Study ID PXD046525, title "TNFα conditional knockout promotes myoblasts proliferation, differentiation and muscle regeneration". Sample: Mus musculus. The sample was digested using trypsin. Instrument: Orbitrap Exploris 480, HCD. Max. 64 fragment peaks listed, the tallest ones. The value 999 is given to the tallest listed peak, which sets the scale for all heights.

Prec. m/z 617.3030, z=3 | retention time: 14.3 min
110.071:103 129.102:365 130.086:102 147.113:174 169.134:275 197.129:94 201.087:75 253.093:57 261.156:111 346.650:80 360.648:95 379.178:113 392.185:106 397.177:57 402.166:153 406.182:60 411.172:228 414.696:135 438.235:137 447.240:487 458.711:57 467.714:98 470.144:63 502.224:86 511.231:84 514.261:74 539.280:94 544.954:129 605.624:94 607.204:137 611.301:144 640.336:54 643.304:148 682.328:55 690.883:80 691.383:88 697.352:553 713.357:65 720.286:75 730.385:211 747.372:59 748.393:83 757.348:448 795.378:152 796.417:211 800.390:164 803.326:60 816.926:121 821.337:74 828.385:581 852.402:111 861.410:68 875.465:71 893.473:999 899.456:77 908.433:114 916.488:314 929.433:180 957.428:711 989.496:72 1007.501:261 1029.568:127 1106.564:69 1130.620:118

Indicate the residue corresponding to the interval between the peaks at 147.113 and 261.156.
Peak-to-peak difference 114.043; matches asparagine (N), residue mass 114.043.

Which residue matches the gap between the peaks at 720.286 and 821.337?
The gap amounts to 101.051; the matching residue is threonine (T) at residue mass 101.048.

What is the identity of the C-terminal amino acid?
K (lysine).

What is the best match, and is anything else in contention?
GC(cam)HDHLTLSVSRPENK
Match probability: 99%
Competing matches: none

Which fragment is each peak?
147.113 [y1], 261.156 [y2], 730.385 [y6], 916.488 [y8], 1029.568 [y9], 1130.620 [y10], 690.883 [y12++], 748.393 [y13++], 816.926 [y14++], 544.954 [y14+++], 470.144 [b4], 607.204 [b5], 720.286 [b6], 360.648 [b6++], 821.337 [b7], 411.172 [b7++], 467.714 [b8++], 511.231 [b9++], 682.328 [b12++], 795.378 [b14++], 852.402 [b15++], 129.102 [y1-H2O], 130.086 [y1-NH3], 713.357 [y6-NH3], 899.456 [y8-NH3], 803.326 [b7-H2O], 402.166 [b7-H2O++], 458.711 [b8-H2O++], 502.224 [b9-H2O++], 611.301 [precursor-H2O+++], 110.071 [imm H]
Apparently also in the isolation window: KVVGC(cam)SC(cam)VVVK (2+, m/z 617.84): 691.383 [y6], 908.433 [y8], 989.496 [b9], 1007.501 [y9], 1106.564 [y10]